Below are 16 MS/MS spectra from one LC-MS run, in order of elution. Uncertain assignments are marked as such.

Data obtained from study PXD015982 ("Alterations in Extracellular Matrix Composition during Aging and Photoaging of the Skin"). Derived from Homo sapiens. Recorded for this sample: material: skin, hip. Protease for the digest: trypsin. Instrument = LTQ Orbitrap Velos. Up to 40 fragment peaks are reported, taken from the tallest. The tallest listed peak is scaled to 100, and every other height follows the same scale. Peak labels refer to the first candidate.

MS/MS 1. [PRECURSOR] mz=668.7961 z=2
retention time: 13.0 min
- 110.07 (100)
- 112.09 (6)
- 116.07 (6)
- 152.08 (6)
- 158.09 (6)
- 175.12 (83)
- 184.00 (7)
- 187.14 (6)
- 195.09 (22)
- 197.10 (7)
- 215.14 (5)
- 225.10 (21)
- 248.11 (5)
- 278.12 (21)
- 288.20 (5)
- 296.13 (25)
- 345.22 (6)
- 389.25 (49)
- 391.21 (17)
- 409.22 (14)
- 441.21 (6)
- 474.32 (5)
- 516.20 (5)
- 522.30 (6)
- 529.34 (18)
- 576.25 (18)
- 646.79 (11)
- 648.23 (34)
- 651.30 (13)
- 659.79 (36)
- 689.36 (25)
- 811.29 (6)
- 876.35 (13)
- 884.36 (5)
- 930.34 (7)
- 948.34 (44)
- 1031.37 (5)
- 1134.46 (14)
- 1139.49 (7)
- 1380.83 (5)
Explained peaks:
175.12  y1
288.20  y2
389.25  y3
689.36  y6
225.10  b2
296.13  b3
648.23  b6
948.34  b9
158.09  y1-17
278.12  b3-18
1031.37  b10-18
516.20  b10-18^2
197.10  a2
659.79  precursor-18^2
187.14  int(TI-28)
215.14  int(TI)
110.07  immonium H
112.09  immonium R-17
Candidate: HSASQDGQDTIR and a sodium ion in place of a proton (+21.982 Da), position not fixed by the fragments
Reliability: high, 90%

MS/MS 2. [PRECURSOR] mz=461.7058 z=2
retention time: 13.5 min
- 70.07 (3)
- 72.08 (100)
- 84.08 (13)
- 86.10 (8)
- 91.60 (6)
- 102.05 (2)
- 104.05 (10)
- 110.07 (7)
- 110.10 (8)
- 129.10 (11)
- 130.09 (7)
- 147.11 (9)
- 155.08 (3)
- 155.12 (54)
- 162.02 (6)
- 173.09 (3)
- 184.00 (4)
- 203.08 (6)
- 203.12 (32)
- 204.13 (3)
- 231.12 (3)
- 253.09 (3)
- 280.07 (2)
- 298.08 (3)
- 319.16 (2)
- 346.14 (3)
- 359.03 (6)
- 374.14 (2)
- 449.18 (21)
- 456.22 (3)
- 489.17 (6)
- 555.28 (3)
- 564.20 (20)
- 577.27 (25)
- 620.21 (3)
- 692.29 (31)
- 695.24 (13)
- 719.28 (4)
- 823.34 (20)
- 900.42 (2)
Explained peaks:
147.11  y1
204.13  y2
319.16  y3
456.22  y4
555.28  y5
692.29  y6
823.34  y7
231.12  b2
719.28  b6
129.10  y1-18
130.09  y1-17
449.18  b4-18
203.12  a2
253.09  int(HD)
374.14  int(D[Cation:Na]VH)
489.17  int(D[Cation:Na]VHD)
72.08  immonium V
84.08  immonium K-17
104.05  immonium M
110.07  immonium H
Candidate: VMDVHDGK with a sodium ion in place of a proton (+21.982 Da) (unlocalised)
Reliability: high, 90%

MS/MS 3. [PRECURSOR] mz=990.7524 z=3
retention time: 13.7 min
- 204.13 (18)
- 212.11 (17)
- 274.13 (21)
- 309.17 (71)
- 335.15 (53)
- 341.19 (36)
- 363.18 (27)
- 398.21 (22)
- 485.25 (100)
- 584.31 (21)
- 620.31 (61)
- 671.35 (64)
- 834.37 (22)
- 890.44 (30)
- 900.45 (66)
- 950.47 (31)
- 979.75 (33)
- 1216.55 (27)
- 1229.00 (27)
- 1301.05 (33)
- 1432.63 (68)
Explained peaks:
204.13  y2
341.19  y3
398.21  y4
485.25  y5
584.31  y6
671.35  y7
900.45  y9
1216.55  y12
1432.63  y14
Candidate: GHRGSSGSQ[Deamidated]ASDSEGHSENSDTQSVSGHGK
Reliability: moderate, 70%
Runners-up: GHRGSSGSQASDSEGHSEN[Deamidated]SDTQSVSGHGK - very low, 15%; GHRGSSGSQASDSEGHSENSDTQSVSGHGK as its M+1 isotope - very low, 5%
A deamidated peptide is hard to tell from a heavier isotope of the unmodified one.

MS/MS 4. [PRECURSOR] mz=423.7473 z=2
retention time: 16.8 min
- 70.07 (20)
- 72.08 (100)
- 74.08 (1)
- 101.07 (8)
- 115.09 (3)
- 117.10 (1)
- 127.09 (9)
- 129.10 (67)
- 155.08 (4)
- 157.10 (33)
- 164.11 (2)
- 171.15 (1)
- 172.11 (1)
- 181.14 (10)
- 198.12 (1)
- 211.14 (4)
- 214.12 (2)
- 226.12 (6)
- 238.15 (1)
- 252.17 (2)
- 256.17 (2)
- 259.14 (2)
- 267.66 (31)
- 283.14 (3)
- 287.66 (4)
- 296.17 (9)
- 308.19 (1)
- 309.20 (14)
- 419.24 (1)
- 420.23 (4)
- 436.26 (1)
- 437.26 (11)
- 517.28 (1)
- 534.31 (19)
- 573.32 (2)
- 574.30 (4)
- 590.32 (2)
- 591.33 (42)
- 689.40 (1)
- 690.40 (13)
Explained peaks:
181.14  y1
252.17  y2
309.20  y3
437.26  y4
534.31  y5
267.66  y5^2
591.33  y6
296.17  y6^2
690.40  y7
157.10  b2
256.17  b3
164.11  y1-17
419.24  y4-18
420.23  y4-17
517.28  y5-17
259.14  y5-17^2
574.30  y6-17
287.66  y6-17^2
238.15  b3-18
129.10  a2
127.09  int(GP-28)
155.08  int(GP)
198.12  int(PQ-28)
226.12  int(PQ)
283.14  int(GPQ)
70.07  immonium P
72.08  immonium V
101.07  immonium Q
Candidate: GVVGPQGAR[Label:13C(6)]
Reliability: very high, 99%
Calculated monoisotopic mass: 845.4815 Da; Bonds covered: 7 of 8

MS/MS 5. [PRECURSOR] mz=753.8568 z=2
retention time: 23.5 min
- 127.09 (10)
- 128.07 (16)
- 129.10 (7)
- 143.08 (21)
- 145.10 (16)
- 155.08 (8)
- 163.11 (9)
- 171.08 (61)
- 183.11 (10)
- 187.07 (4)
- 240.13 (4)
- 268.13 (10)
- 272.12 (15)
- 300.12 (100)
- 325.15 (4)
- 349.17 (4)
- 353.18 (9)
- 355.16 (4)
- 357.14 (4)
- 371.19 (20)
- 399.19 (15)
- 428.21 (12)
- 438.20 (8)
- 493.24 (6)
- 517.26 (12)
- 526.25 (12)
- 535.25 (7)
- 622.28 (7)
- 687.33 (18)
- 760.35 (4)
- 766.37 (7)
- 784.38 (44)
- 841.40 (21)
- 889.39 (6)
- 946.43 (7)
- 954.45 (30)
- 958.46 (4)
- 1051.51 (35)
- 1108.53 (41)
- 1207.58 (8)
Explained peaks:
399.19  y4
958.46  y11
187.07  b2
954.45  b11
1051.51  b12
526.25  b12^2
1108.53  b13
438.20  y5-18
535.25  y6-18
Candidate: GEAGHPGPPGPPGPPGE
Reliability: very low, 35%

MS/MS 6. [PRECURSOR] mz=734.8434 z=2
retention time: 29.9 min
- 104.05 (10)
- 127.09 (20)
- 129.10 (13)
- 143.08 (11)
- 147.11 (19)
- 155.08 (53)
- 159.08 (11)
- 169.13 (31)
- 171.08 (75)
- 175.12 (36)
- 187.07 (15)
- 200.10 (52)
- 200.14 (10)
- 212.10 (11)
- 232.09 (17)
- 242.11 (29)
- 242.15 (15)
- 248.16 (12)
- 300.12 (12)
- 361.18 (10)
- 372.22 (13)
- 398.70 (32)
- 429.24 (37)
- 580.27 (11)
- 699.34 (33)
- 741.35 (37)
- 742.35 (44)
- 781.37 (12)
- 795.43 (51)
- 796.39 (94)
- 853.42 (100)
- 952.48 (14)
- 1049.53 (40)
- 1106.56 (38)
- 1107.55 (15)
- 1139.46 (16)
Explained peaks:
175.12  y1
361.18  y3
699.34  y7
796.39  y8
398.70  y8^2
853.42  y9
952.48  y10
1049.53  y11
1106.56  y12
232.09  b3
127.09  int(GP-28)
143.08  int(P[Oxidation]G-28)
155.08  int(GP)
159.08  int(GE-28)
171.08  int(P[Oxidation]G)
187.07  int(GE)
104.05  immonium M
Candidate: SGSMGPVGPP[Oxidation]GPAGER
Reliability: moderate, 65%

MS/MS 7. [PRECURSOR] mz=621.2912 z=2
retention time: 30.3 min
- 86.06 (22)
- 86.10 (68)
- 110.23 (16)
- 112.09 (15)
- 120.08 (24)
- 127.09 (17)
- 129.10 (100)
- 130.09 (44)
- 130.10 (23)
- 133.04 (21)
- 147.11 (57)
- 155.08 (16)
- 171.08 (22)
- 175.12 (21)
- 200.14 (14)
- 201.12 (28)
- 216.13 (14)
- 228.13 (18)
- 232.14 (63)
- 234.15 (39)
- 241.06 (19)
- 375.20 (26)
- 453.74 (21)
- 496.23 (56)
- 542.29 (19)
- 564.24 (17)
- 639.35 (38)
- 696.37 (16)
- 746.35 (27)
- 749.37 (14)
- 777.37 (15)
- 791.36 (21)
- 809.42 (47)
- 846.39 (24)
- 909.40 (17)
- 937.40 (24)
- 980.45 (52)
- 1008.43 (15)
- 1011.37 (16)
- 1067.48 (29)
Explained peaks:
147.11  y1
234.15  y2
746.35  y7
241.06  b2
496.23  b4
777.37  b7
937.40  b8
1008.43  b9
129.10  y1-18
130.09  y1-17
216.13  y2-18
749.37  a7
909.40  a8
112.09  immonium R-17
133.04  immonium C(cam)
Candidate: C[Pyro-carbamidomethyl]PVRPPSC[Carbamidomethyl]ASK
Reliability: moderate, 75%

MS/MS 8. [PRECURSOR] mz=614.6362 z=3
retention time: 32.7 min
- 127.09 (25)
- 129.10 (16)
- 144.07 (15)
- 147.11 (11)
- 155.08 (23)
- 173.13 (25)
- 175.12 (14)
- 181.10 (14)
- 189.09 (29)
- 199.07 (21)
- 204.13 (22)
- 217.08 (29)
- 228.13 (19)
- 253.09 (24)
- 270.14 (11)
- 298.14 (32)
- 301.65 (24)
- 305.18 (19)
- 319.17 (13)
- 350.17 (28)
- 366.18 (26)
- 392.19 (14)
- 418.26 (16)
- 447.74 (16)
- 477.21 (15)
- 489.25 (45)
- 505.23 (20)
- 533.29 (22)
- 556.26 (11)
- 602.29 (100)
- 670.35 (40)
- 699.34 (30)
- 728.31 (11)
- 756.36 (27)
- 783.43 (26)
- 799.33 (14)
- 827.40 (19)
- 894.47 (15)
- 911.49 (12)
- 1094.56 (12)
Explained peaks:
175.12  y1
319.17  y3
505.23  y5
602.29  y6
301.65  y6^2
699.34  y7
350.17  y7^2
756.36  y8
827.40  y9
1094.56  y12
366.18  b4
Candidate: [Carbamidomethyl]-GPPGPMGPPGLAGPPGESGR
Reliability: very low, 35%

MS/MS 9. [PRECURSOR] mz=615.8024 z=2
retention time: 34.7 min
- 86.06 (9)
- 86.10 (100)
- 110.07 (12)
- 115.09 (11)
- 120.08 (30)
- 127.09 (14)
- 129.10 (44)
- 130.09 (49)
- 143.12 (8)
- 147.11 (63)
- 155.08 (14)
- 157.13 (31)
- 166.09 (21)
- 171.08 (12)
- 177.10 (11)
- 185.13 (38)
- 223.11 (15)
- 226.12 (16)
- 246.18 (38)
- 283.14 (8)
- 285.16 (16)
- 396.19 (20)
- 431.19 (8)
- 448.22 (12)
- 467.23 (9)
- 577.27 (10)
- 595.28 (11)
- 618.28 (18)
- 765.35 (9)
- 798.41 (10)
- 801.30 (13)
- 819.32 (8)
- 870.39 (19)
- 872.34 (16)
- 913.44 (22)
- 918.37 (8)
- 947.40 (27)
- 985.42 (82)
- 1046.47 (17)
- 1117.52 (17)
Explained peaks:
147.11  y1
246.18  y2
947.40  y8
1046.47  y9
1117.52  y10
185.13  b2
870.39  b8
985.42  b9
129.10  y1-18
130.09  y1-17
157.13  a2
86.10  immonium L/I
Candidate: IAVAQYSDDVK plus a sodium ion in place of a proton (+21.982 Da), site not determined
Reliability: high, 90%

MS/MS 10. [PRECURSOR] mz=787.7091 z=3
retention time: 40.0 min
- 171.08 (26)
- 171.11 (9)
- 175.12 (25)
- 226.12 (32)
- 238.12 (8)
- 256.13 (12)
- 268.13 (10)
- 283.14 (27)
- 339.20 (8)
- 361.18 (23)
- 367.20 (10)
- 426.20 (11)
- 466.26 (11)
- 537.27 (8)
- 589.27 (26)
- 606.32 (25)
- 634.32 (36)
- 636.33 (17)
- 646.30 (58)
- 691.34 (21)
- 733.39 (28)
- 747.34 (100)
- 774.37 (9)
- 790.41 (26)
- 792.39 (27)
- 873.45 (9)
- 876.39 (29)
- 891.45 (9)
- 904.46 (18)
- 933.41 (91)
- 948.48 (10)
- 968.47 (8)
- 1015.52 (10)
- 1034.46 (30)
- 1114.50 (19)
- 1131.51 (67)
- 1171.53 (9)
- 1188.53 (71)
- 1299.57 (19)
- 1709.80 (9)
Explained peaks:
175.12  y1
361.18  y3
589.27  y5
646.30  y6
747.34  y7
876.39  y8
933.41  y9
1034.46  y10
1131.51  y11
1188.53  y12
968.47  y20^2
256.13  b3
426.20  b5
792.39  b9
891.45  b10
948.48  b11
1299.57  y13-17
238.12  b3-18
774.37  b9-18
873.45  b10-18
171.08  int(P[Oxidation]G)
226.12  int(PQ)
268.13  int(GPP[Oxidation])
283.14  int(GPQ)
367.20  int(PP[Oxidation]GV)
466.26  int(PP[Oxidation]GVV)
537.27  int(P[Oxidation]GPP[Oxidation]GV)
Candidate: TGPP[Oxidation]GPP[Oxidation]GVVGPQGPTGETGPMGER
Reliability: moderate, 70%

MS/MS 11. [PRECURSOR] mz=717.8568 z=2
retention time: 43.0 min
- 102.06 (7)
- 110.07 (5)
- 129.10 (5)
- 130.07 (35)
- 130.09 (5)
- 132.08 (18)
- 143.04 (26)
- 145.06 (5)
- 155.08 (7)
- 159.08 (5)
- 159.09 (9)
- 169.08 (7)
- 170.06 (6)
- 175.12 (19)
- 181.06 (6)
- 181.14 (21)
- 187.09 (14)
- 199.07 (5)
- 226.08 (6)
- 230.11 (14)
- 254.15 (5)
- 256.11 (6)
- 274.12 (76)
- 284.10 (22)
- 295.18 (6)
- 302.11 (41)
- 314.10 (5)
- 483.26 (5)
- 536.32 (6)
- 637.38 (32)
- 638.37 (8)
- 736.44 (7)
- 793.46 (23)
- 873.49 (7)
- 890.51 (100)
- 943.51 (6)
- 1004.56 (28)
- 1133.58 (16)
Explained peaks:
181.14  y1
295.18  y2
536.32  y4
637.38  y5
736.44  y6
793.46  y7
890.51  y8
1004.56  y9
1133.58  y10
302.11  b2
873.49  y8-17
284.10  b2-18
274.12  a2
155.08  int(PG)
230.11  int(TQ)
254.15  int(PGV)
102.06  immonium E
159.09  immonium W
Candidate: DWENPGVTQLNR[Label:13C(6)]
Reliability: very high, 99%
Calculated monoisotopic mass: 1433.6995 Da; Bonds covered: 9 of 11

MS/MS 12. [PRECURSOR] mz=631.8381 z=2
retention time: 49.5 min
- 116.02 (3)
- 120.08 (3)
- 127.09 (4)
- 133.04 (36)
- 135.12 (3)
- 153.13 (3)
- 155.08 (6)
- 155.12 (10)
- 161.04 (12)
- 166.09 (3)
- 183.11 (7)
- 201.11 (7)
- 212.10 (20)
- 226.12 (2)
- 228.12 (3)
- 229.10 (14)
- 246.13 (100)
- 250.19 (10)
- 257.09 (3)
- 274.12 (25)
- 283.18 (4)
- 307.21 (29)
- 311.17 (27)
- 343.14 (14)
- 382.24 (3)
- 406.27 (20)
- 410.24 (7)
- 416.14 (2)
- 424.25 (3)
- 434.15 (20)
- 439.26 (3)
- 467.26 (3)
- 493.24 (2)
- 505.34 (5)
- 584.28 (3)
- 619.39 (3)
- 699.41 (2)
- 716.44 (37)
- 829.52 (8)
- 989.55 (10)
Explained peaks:
153.13  y1
250.19  y2
307.21  y3
406.27  y4
505.34  y5
619.39  y6
716.44  y7
829.52  y8
989.55  y9
274.12  b2
434.15  b3
135.12  y1-18
699.41  y7-17
416.14  b3-18
133.04  a1
246.13  a2
127.09  int(GP-28)
155.08  int(GP)
212.10  int(PN)
311.17  int(PNV)
410.24  int(PNVV)
424.25  int(LPNV)
467.26  int(PNVVG)
Candidate: C[Carbamidomethyl]LC[Carbamidomethyl]LPNVVGPK[Label:13C(6)]
Reliability: very high, 99%
Calculated monoisotopic mass: 1261.6618 Da; Bonds covered: 9 of 10

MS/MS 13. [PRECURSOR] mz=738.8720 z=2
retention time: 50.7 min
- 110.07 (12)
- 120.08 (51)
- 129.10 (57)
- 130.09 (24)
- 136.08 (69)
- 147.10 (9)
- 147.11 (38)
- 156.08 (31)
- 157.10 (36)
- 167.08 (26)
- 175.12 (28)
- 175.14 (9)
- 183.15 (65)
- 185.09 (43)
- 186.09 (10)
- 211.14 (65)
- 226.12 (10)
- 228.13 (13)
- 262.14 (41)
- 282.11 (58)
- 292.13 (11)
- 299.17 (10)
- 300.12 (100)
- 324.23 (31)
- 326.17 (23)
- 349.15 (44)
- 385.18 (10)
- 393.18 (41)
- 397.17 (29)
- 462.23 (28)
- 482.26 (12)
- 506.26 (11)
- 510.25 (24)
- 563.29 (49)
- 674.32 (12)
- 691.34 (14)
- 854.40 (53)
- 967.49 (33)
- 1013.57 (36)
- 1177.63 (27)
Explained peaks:
147.11  y1
262.14  y2
393.18  y3
506.26  y4
563.29  y5
691.34  y6
854.40  y7
967.49  y8
1177.63  y10
185.09  b2
300.12  b3
397.17  b4
510.25  b5
129.10  y1-18
130.09  y1-17
674.32  y6-17
167.08  b2-18
282.11  b3-18
157.10  a2
482.26  a5
183.15  int(PI-28)
186.09  int(QG)
211.14  int(PI)
292.13  int(YQ)
299.17  int(QGI)
324.23  int(PII)
326.17  int(DPI)
349.15  int(YQG)
462.23  int(IYQG)
136.08  immonium Y
Candidate: PSDPIIYQGIMDK
Reliability: very high, 99%
Calculated monoisotopic mass: 1475.7330 Da; Bonds covered: 11 of 12

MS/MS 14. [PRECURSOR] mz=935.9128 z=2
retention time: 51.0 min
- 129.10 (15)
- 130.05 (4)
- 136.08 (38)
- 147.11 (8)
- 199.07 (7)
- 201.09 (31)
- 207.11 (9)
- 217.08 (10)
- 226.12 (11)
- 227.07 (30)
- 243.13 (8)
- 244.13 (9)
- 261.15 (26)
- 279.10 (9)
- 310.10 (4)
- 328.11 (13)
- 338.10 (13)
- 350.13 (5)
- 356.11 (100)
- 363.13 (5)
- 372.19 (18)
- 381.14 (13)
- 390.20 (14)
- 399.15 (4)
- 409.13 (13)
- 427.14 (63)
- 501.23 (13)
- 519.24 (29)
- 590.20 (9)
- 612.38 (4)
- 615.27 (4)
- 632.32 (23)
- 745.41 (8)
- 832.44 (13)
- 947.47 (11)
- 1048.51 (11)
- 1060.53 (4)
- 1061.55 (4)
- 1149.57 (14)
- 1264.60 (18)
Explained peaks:
147.11  y1
261.15  y2
390.20  y3
519.24  y4
632.32  y5
745.41  y6
832.44  y7
947.47  y8
1048.51  y9
1149.57  y10
1264.60  y11
129.10  y1-18
244.13  y2-17
372.19  y3-18
501.23  y4-18
227.07  b2-17
356.11  b3-17
427.14  b4-17
590.20  b5-17
199.07  int(DT-18)
201.09  int(EA)
217.08  int(DT)
243.13  int(LE)
279.10  int(YD)
350.13  int(AYD)
136.08  immonium Y
Candidate: QDEAYDTTDSLLEENK
Reliability: very high, 99%
Calculated monoisotopic mass: 1869.8116 Da; Bonds covered: 11 of 15

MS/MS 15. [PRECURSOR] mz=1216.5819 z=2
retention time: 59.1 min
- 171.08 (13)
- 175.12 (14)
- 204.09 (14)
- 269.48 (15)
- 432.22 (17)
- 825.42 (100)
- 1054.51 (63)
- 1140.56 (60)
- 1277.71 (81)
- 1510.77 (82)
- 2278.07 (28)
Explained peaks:
175.12  y1
825.42  y7
1140.56  y10
1510.77  y14
1054.51  y21^2
2278.07  y23
171.08  int(P[Oxidation]G)
Candidate: GPP[Oxidation]GPP[Oxidation]GASGDGSLLSLDYAELSSR
Reliability: very low, 35%

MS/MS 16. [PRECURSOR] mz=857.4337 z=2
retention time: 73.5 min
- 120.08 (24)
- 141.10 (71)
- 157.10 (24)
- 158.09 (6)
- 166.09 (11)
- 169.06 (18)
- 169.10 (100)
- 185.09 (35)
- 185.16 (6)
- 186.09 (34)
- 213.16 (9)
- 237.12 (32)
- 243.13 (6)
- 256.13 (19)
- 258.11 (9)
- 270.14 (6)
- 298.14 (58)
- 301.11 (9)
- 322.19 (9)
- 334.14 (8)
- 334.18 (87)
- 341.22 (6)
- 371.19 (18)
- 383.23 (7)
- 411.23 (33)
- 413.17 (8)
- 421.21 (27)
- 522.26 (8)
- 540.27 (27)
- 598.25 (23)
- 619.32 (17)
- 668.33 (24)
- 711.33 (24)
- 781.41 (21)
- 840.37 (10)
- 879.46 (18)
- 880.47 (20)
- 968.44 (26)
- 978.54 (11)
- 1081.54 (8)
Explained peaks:
166.09  y1
237.12  y2
334.18  y3
421.21  y4
186.09  b2
301.11  b3
598.25  b6
711.33  b7
840.37  b8
968.44  b9
169.06  b2-17
158.09  a2
256.13  int(SPA)
298.14  int(PAE)
341.22  int(QIV)
371.19  int(LEQ)
411.23  int(PAEL)
413.17  int(DPAE)
540.27  int(PAELE)
668.33  int(PAELEQ)
120.08  immonium F
Candidate: NADPAELEQIVLSPAF
Reliability: very high, 99%
Calculated monoisotopic mass: 1712.8621 Da; Bonds covered: 10 of 15